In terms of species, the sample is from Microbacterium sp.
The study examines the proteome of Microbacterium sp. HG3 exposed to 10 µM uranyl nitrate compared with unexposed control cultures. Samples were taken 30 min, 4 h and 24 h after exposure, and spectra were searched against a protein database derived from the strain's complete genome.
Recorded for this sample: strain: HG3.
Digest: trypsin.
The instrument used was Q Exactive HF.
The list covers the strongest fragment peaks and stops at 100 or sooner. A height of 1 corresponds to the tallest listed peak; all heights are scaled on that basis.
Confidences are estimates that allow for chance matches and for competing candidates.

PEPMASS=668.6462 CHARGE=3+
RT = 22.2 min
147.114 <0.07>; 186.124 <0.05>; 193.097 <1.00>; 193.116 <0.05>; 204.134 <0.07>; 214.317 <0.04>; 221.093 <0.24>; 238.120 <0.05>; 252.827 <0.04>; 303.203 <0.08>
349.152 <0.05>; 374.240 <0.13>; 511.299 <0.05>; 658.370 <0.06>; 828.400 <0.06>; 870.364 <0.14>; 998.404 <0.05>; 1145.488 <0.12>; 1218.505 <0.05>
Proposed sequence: GYQPARDDEADQFHAVGK - confident
PTMs: none
Chemical formula: C86H126N26O30
Theoretical neutral mass: 2002.9133 Da
Mass error: +1.7 ppm
Explained intensity: 79%
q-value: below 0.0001
Residues whose order the peaks leave open: G1-Y2, P4-D11
Fragment matches: 147.114 y1, 186.124 y2-18, 193.097 a2, 204.134 y2, 221.093 b2, 303.203 y3, 349.152 b3, 374.240 y4, 511.299 y5, 658.370 y6, 828.400 y15^2, 1218.505 b11